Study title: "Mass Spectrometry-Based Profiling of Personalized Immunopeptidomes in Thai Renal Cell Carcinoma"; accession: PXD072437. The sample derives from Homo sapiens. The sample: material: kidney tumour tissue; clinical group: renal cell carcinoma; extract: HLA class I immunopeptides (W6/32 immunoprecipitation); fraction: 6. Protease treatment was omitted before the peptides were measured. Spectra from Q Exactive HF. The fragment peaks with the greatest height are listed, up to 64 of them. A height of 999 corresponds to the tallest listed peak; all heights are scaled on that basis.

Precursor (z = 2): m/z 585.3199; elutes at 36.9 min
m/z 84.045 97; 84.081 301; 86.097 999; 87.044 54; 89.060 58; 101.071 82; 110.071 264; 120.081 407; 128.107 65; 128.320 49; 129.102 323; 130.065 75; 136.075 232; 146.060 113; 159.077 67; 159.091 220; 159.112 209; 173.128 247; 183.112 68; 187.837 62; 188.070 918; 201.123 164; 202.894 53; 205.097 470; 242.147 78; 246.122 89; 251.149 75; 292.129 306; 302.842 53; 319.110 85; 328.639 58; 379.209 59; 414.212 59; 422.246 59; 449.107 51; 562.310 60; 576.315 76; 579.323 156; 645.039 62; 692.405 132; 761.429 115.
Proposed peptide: VTLQHLSVSW, almost certain
Modified residues: none
Chemical formula: C54H84N14O15
Matched intensity: 50%
Precursor neutral mass: 1168.625 Da
Order not shown by the fragments: V1-T2, L3-H5, S7-V8
What each peak is:
84.045	immonium Q-NH3
86.097	immonium L/I
101.071	immonium Q
110.071	immonium H
159.091	immonium W
173.128	a2
183.112	b2-H2O
201.123	b2
205.097	y1
242.147	int(LQ)
251.149	int(HL)
292.129	y2
379.209	int(LQH)
576.315	precursor-H2O(2+)
579.323	b5
692.405	b6
761.429	b7-H2O